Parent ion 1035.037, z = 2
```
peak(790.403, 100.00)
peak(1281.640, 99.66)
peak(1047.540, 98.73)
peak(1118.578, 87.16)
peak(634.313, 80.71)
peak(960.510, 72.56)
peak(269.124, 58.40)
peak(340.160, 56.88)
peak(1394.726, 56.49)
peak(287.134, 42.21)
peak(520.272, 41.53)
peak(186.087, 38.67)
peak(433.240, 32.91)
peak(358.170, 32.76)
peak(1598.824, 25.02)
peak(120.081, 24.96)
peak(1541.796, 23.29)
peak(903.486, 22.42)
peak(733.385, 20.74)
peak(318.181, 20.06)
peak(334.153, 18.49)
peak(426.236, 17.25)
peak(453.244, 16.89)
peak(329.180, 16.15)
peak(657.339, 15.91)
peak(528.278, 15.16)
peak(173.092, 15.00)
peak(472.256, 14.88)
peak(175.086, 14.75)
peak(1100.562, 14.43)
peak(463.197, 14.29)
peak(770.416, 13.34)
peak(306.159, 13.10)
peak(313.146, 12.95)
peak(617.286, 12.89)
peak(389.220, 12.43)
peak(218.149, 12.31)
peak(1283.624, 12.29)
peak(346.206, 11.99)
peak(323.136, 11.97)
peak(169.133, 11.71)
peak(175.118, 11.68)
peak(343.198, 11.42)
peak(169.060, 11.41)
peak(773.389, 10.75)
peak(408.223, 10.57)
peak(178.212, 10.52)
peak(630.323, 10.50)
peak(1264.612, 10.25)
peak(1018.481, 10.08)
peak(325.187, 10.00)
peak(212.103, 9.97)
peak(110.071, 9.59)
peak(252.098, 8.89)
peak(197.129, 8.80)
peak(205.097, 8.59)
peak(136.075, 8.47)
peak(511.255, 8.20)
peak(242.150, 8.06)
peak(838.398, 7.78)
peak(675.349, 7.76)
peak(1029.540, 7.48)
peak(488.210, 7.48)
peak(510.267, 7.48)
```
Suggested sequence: GQTALGFLYASGLGVNSSQAK (0.99)
Modified residues: none; Calculated monoisotopic mass: 2068.0589 Da; Intensity explained: 83%; Stretches of unproven order: G1-Q2, A20-K21
Peak identities: 120.081 is imm(F) | 136.075 is imm(Y) | 169.060 is b2-NH3 | 173.092 is TA internal | 186.087 is b2 | 205.097 is GF internal | 218.149 is y2 | 242.150 is ALG internal | 269.124 is b3-H2O | 287.134 is b3 | 318.181 is LGF internal | 329.180 is y3-NH3 | 340.160 is b4-H2O | 343.198 is TALG internal | 346.206 is y3 | 358.170 is b4 | 389.220 is ALGF internal | 433.240 is y4 | 453.244 is b5-H2O | 510.267 is b6-H2O | 511.255 is b6-NH3 | 520.272 is y5 | 528.278 is b6 | 617.286 is y6-NH3 | 634.313 is y6 | 657.339 is b7-H2O | 675.349 is b7 | 733.385 is y7 | 770.416 is b8-H2O | 790.403 is y8 | 903.486 is y9 | 960.510 is y10 | 1029.540 is y11-H2O | 1047.540 is y11 | 1100.562 is y12-H2O | 1118.578 is y12 | 1264.612 is y13-NH3 | 1281.640 is y13 | 1394.726 is y14 | 1541.796 is y15 | 1598.824 is y16

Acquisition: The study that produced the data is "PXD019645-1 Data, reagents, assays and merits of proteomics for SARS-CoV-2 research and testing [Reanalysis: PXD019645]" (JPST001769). Protease for the digest: trypsin. Instrument | Orbitrap Fusion Lumos.